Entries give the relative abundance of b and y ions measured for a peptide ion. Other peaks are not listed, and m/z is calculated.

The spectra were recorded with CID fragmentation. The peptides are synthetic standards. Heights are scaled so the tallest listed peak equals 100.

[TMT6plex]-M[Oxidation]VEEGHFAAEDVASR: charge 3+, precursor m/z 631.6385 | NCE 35
262.15,2 y2;
333.19,3 y3;
432.26,53 y4;
464.72,100 b6++;
476.27,1 b2;
483.24,1 y9++;
538.26,63 b7++;
547.28,13 y5;
551.77,8 y10++;
573.78,59 b8++;
580.28,30 y11++;
605.32,11 b3;
609.29,29 b9++;
644.80,5 y12++;
673.82,11 b10++;
676.33,24 y6;
731.33,41 b11++;
734.36,27 b4;
747.36,55 y7;
758.85,2 y14++;
780.86,6 b12++;
791.38,25 b5;
816.38,6 b13++;
818.40,87 y8;
859.90,3 b14++;
928.44,8 b6;
965.47,56 y9

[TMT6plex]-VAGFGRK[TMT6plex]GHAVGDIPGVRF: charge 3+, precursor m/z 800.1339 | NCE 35
329.24,2 b1;
575.33,4 y5;
587.88,1 b7++;
684.92,6 b9++;
688.41,44 y6;
720.44,5 b10++;
769.97,5 b11++;
791.46,3 y13++;
855.99,100 b13++;
860.46,2 y8;
912.54,5 b14++;
959.53,2 y9;
989.57,2 b16++;
1000.06,3 y17++;
1030.57,2 y10;
1035.58,8 y18++;
1039.11,2 b17++

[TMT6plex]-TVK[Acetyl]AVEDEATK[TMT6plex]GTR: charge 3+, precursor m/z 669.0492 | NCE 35
300.70,2 b3++;
331.22,4 b1;
333.19,3 y3;
336.22,1 b4++;
345.73,4 y4++;
385.75,10 b5++;
396.25,1 y5++;
430.29,10 b2;
431.77,34 y6++;
496.29,100 y7++;
507.79,7 b7++;
553.80,25 y8++;
572.31,3 b8++;
600.39,21 b3;
607.83,1 b9++;
618.33,6 y9++;
671.43,5 b4;
690.45,2 y4;
703.38,10 y11++;
770.50,14 b5;
788.43,14 y12++;
791.49,2 y5;
836.98,5 b11++;
837.96,17 y13++;
862.53,3 y6;
865.49,6 b12++;
899.54,14 b6;
916.01,25 b13++;
991.57,9 y7;
1014.57,42 b7;
1106.60,2 y8;
1143.61,6 b8;
1235.64,2 y9;
1334.71,1 y10;
1405.75,2 y11

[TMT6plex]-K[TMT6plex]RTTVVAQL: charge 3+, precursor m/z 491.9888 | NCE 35
260.16,2 y2;
522.85,5 b5++;
572.38,25 b6++;
607.90,59 b7++;
671.93,100 b8++

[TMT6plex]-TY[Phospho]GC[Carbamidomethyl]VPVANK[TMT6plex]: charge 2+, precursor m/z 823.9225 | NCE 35
331.22,4 b1;
376.28,19 y1;
490.32,16 y2;
561.36,32 y3;
574.25,3 b2;
631.27,5 b3;
660.42,3 y4;
757.48,100 y5;
791.30,20 b4;
856.55,10 y6;
890.37,56 b5;
1016.58,3 y7;
1073.60,8 y8;
1086.49,17 b7;
1157.53,11 b8;
1271.57,10 b9;
1316.63,3 y9

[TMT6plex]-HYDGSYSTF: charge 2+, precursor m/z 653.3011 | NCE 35
267.13,8 y2;
351.67,3 b4++;
354.17,3 y3;
367.23,6 b1;
395.19,7 b5++;
476.72,31 b6++;
517.23,5 y4;
520.24,20 b7++;
530.29,10 b2;
570.76,100 b8++;
604.26,12 y5;
661.28,1 y6;
702.34,4 b4;
776.31,1 y7;
789.37,10 b5;
939.37,3 y8;
952.44,29 b6;
1039.47,13 b7;
1140.52,2 b8

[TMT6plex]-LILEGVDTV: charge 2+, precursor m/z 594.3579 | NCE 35
219.13,12 y2;
334.16,25 y3;
343.25,4 b1;
456.34,12 b2;
490.25,21 y5;
569.42,38 b3;
619.29,25 y6;
698.46,29 b4;
732.38,8 y7;
755.49,17 b5;
854.55,100 b6;
969.58,33 b7;
1070.63,4 b8

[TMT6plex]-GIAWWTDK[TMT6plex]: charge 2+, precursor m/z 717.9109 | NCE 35
287.19,19 b1;
376.28,96 y1;
400.28,35 b2;
471.31,48 b3;
491.30,13 y2;
574.82,1 y7++;
592.35,37 y3;
657.39,44 b4;
778.43,57 y4;
843.47,24 b5;
944.52,11 b6;
964.51,45 y5;
1035.55,43 y6;
1059.55,100 b7;
1148.63,7 y7